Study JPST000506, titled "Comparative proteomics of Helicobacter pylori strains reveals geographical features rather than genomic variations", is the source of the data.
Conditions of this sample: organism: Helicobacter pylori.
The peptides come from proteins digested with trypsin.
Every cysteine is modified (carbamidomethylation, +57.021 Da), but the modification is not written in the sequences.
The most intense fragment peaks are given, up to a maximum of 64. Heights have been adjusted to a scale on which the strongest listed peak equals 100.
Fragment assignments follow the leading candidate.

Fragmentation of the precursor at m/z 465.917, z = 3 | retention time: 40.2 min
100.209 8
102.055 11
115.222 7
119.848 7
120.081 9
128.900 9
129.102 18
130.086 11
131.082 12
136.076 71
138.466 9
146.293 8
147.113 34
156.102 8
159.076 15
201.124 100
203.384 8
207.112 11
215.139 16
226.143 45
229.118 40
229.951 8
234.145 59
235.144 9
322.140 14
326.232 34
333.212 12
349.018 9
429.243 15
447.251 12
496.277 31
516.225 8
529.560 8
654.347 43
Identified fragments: 147.113: y1; 234.145: y2; 333.212: y3; 496.277: y4; 654.347: y6; 229.118: b2; 129.102: y1-H2O; 130.086: y1-NH3; 201.124: a2; 131.082: int. TG-CO; 159.076: int. TG; 215.139: int. IT; 322.140: int. SAY; 102.055: Imm-E; 136.076: Imm-Y
Candidate: DLITGEISAYVSK (99%)
Modified residues: none; Molecular formula: C62H102N14O22; Calculated monoisotopic mass: 1394.7293 Da; Explained intensity: 68%; Protein match: Fumarate reductase flavoprotein subunit (frdA, O06913); Measured neutral mass: 1394.729 Da; Order not fixed by the main ion series: D1-L2, I3-I7, S8-A9